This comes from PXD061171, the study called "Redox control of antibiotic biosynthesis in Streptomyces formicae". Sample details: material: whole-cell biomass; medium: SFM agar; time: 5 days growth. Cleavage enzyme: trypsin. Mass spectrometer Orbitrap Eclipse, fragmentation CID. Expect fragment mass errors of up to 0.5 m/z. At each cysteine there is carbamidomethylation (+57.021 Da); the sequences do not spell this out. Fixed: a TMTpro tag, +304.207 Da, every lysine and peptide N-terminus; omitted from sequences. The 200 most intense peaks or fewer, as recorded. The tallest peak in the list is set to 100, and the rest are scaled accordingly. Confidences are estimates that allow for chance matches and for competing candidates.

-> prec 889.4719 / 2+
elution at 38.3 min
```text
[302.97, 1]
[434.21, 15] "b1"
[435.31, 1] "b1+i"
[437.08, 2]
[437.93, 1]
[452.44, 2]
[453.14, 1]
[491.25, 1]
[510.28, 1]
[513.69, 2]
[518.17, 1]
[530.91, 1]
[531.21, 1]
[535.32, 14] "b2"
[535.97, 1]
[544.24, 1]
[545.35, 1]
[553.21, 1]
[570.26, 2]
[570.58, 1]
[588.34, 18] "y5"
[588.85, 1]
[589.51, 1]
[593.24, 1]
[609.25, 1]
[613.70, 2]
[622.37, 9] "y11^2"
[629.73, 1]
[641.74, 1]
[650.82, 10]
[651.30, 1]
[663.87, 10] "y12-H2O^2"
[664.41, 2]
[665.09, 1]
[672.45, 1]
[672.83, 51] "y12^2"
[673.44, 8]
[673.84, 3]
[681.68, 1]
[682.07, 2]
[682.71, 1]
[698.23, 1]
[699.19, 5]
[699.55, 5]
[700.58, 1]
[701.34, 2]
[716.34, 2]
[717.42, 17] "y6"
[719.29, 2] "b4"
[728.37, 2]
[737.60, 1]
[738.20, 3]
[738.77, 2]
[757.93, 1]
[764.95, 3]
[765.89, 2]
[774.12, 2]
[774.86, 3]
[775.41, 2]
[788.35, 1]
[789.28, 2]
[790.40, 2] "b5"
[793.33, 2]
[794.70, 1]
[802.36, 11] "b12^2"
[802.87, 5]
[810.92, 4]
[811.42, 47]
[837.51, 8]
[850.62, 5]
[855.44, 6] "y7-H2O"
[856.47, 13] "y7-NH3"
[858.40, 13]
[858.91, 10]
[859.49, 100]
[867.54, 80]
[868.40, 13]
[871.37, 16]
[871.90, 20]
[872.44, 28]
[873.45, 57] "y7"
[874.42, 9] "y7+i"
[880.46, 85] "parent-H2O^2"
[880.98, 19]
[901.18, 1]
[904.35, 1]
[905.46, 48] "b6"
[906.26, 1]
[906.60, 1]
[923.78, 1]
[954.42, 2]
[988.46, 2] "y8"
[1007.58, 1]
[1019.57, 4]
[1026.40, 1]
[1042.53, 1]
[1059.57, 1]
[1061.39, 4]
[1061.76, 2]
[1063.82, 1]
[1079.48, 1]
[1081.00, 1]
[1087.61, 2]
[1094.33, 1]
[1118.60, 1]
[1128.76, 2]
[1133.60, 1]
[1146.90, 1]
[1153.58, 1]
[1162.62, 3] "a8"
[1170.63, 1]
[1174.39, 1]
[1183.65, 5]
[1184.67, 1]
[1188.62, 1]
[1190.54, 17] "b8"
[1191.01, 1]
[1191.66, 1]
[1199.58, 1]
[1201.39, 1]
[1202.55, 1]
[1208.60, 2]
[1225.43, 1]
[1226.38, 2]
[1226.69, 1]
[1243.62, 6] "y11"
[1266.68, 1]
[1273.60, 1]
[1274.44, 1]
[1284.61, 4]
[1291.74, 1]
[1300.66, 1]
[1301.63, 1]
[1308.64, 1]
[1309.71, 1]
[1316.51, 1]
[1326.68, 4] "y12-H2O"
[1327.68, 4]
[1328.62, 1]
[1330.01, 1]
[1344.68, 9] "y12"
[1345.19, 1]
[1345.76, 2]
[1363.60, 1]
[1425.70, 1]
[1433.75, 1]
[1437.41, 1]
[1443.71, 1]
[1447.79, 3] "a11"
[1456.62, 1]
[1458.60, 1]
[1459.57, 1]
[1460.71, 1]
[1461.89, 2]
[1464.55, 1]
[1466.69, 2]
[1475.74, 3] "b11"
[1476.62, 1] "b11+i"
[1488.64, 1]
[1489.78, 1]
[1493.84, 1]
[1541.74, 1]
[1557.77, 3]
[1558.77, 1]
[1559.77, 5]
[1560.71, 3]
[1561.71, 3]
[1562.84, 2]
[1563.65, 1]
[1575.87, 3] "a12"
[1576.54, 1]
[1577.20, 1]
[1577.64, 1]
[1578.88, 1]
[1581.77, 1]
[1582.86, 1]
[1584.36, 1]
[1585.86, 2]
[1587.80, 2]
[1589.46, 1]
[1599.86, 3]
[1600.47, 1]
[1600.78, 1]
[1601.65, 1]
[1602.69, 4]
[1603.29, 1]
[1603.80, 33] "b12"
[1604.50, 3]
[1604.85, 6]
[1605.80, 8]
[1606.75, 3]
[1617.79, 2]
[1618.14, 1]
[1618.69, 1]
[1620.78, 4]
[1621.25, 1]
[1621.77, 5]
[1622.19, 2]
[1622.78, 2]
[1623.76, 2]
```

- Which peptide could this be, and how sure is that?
  ETPSADRETALQR
How sure: 99%

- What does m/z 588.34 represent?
  The signal at m/z 588.34 is annotated y5: the last 5 residues (TALQR), charge 1+.

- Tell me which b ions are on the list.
  b1, b2, b4, b5, b6, b8, b11 and b12.